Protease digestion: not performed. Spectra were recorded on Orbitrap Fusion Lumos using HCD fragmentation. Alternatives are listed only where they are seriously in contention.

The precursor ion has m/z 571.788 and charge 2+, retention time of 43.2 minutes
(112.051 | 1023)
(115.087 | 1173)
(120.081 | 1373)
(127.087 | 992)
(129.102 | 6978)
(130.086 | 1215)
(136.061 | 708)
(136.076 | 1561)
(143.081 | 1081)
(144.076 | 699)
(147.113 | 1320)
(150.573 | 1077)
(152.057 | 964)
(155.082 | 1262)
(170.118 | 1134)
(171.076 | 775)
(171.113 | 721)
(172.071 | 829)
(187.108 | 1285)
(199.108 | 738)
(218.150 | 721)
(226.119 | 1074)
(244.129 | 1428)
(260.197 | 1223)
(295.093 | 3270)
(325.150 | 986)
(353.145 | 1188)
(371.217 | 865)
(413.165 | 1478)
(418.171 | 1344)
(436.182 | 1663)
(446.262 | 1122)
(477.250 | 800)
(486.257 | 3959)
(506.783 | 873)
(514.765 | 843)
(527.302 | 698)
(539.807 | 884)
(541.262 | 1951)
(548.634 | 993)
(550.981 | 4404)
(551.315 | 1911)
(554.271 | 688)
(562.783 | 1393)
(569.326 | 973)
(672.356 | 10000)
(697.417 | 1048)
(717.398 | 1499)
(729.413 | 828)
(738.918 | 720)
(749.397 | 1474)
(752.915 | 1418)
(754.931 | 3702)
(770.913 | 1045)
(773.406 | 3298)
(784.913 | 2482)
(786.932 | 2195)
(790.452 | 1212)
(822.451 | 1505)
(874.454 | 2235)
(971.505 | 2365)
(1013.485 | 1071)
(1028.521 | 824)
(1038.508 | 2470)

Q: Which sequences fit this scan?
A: {"NGPTTPEADKI": 0.99}

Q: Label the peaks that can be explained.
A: 672.356 = y6, 486.257 = y9++, 773.406 = y7, 971.505 = y9, 874.454 = y8, 541.262 = PEADK internal, 413.165 = PEAD internal, 562.783 = precursor-H2O++, 260.197 = y2, 353.145 = b4-NH3, 446.262 = y4, 514.765 = y10++, 172.071 = b2, 1028.521 = y10, 477.250 = y9-H2O++, 144.076 = a2

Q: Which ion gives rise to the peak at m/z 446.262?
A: m/z 446.262 corresponds to y4, i.e. the last 4 residues (ADKI), charge 1+.

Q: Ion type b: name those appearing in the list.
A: b2.

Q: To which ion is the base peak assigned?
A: Assignment for m/z 672.356: y6, i.e. the last 6 residues (PEADKI), charge 1+.

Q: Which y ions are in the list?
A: y2, y4, y6, y7, y8, y9 and y10.